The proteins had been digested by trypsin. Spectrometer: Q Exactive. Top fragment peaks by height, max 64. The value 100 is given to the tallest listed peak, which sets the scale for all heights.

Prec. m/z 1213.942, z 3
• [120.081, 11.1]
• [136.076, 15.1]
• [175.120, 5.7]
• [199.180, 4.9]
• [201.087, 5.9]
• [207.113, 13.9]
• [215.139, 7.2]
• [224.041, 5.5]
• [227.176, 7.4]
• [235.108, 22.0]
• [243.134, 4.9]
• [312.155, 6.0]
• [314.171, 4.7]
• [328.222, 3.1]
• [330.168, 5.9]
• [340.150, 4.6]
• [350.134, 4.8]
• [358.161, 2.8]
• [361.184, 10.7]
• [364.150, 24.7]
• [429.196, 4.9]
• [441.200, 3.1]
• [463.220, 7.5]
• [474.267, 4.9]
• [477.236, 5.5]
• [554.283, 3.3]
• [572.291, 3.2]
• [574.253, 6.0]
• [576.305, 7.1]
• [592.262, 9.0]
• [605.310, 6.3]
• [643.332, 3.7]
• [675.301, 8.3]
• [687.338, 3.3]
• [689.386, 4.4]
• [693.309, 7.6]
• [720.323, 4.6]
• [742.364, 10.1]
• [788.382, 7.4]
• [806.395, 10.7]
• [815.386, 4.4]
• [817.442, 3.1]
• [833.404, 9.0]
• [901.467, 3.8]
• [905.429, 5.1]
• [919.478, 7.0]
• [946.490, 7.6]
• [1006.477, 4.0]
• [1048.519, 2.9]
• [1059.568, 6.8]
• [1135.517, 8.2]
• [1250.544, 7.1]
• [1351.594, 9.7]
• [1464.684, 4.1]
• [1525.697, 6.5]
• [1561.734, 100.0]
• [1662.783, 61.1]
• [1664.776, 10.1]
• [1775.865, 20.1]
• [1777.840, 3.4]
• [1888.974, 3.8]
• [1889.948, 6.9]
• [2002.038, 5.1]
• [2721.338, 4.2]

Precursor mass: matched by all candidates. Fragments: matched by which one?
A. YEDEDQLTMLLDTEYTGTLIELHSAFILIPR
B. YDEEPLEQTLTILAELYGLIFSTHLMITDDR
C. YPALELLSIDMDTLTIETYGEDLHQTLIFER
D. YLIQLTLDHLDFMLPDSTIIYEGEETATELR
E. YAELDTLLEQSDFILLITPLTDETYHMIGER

YAELDTLLEQSDFILLITPLTDETYHMIGER (E). Matched b and y ions by option: 2 for A, 1 for B, 1 for C, 1 for D and 25 for E.

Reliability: 99%
Fragment matches:
y13 1561.73
y14 1662.78
b3 364.15
b2 235.11
y15 1775.87
immonium Y 136.08
a2 207.11
immonium F 120.08
b7 806.40
y3 361.18
y6 742.36
y11 1351.59
b5 592.26
b6-H2O 675.30
y9 1135.52
b6 693.31
internal SDFI 463.22
internal LL 227.18
b7-H2O 788.38
internal TL 215.14
y10 1250.54
b8 919.48
b13 1525.70
y5 605.31
internal LDT-H2O 312.16
b5-H2O 574.25
internal AE 201.09
internal LDT 330.17
y1 175.12
b4 477.24
y7 905.43
y17 2002.04
y4 474.27
internal AELD 429.20
internal EL 243.13
internal LL-CO 199.18
internal SDF 350.13
internal AEL 314.17
internal ELD-H2O 340.15
y23 2721.34
y12 1464.68
y8 1006.48
b8-H2O 901.47
internal TLL 328.22
b9 1048.52
internal ELD 358.16